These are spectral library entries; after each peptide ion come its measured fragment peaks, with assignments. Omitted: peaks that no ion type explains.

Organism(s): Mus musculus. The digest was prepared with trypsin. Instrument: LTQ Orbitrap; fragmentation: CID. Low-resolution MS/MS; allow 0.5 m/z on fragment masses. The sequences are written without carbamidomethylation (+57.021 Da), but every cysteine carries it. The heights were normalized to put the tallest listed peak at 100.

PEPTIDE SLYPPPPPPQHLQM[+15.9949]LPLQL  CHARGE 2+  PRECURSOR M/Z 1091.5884
ion at 470.29, 8 y4
ion at 813.26, 25 y14++
ion at 861.49, 4 y15++
ion at 909.99, 100 y16++
ion at 991.76, 14 y17++
ion at 1026.20, 17 b18++
ion at 1527.69, 3 y13
ion at 1624.82, 3 y14
ion at 1625.90, 2 y14 iso1
ion at 1712.82, 15 b15
ion at 1713.90, 10 b15 iso1
ion at 1722.02, 5 y15
ion at 1722.87, 3 y15 iso1
Reliability: 0.98